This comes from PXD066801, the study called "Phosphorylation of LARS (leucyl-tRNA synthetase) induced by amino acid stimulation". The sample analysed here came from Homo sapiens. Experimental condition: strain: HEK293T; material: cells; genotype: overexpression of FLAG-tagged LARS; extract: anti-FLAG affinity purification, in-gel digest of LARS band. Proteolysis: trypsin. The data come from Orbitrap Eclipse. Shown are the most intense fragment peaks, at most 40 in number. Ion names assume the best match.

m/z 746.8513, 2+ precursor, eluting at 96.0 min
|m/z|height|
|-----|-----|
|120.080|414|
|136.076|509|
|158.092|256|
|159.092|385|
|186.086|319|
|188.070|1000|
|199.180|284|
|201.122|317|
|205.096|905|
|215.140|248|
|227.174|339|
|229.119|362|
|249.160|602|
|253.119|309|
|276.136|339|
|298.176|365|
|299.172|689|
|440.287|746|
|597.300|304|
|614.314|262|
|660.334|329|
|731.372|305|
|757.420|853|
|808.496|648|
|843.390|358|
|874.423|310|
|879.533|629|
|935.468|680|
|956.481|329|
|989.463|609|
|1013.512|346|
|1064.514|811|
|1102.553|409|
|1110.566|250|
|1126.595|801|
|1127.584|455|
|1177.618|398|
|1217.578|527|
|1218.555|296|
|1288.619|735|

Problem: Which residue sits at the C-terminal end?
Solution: That is tryptophan (W).

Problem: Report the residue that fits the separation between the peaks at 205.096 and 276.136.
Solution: Difference 71.040, in line with alanine (A) (residue mass 71.037).

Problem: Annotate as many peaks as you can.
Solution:
| m/z | ion |
|---|---|
| 136.08 | imm Y |
| 159.09 | imm W |
| 205.10 | y1 |
| 276.14 | y2 |
| 597.30 | b5-17 |
| 614.31 | b5 |
| 874.42 | b7 |
| 989.46 | b8 |
| 1102.55 | b9 |
| 1217.58 | b10 |
| 1288.62 | b11 |

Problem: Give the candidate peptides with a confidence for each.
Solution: {"KLEENPYDLDAW": 0.99}

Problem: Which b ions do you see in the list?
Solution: b5, b7, b8, b9, b10 and b11.

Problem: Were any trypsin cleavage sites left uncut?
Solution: 1, namely after K1.

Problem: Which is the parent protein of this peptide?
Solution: Cleavage stimulation factor subunit 3 (CSTF3, Q12996), residues 24 to 35.